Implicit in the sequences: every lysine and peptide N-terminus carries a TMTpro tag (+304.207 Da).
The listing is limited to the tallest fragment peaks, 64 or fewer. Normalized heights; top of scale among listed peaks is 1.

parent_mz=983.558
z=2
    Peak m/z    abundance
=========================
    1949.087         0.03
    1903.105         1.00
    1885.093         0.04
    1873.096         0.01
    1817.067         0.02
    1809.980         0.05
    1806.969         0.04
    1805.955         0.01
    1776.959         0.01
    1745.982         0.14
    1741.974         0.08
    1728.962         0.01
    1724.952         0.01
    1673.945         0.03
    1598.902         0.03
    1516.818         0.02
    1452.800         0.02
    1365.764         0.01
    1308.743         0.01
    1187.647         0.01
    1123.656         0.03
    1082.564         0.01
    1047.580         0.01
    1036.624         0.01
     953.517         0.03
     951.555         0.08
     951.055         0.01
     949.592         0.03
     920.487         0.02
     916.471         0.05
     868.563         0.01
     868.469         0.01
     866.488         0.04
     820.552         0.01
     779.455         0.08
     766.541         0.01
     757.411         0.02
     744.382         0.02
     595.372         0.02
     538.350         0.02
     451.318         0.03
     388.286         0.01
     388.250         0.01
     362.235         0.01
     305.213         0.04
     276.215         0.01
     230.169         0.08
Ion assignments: 451.318 is y1, 538.350 is y2, 595.372 is y3, 779.455 is y5, 866.488 is y6, 953.517 is y7, 1082.564 is y8, 1187.647 is b5, 820.552 is b2-CH4SO, 949.592 is b3-CH4SO, 1036.624 is b4-CH4SO, 1123.656 is b5-CH4SO, 951.555 is parent-CH4SO²⁺, 305.213 is whole tag
Match: M(+15.99)KESSPSGSK (0.90)
Modifications: oxidation on M1
Theoretical neutral mass: 1965.1023 Da
Intensity explained: 19%
Bond coverage: 7 of 9
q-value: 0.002
Protein: MICOS complex subunit Mic19 (Chchd3, Q9CRB9)
Residues: 36-45

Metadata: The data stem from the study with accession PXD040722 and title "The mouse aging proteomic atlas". The sample material stems from Mus musculus. Sample conditions: strain: C57BL/6J; genotype: wild type; mixed in run: ages 6, 15, 24 and 30 months. The enzyme used for digestion was trypsin. The measurements were made on Orbitrap Fusion Lumos.